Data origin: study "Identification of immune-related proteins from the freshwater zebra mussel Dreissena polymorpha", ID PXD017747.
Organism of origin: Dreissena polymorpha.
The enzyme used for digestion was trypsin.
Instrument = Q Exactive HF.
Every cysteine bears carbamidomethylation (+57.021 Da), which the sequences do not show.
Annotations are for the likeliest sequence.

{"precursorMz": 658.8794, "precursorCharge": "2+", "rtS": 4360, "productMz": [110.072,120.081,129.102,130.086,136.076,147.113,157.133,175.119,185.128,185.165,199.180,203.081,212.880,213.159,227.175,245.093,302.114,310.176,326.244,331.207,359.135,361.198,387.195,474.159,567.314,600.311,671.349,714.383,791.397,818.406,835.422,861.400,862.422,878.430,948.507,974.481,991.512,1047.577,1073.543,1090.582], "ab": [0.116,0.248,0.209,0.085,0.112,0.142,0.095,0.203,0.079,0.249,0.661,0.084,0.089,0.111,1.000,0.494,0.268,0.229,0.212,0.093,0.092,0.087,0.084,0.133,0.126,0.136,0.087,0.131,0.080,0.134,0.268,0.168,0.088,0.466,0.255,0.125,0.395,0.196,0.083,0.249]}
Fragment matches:
- y1, 175.119
- int(LV-CO), 185.165
- a2, 199.180
- int(LV), 213.159
- b2, 227.175
- b3, 326.244
- y2, 361.198
- int(SQK[Carbamyl]), 387.195
- y5, 791.397
- y6-NH3, 861.400
- y6, 878.430
- y7-NH3, 974.481
- y7, 991.512
- y8, 1090.582
Putative peptide: LLVISQK[Carbamyl]MWR 85%
Share of listed intensity explained: 50% | Cleavages seen: 6 of 9 | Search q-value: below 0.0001 | From protein: beta-N-acetylhexosaminidase (DPMN_001001, A0A9D4MGY9) | Location: 800-809 | Organism: Dreissena polymorpha | Order not shown by the fragments: Q6-M8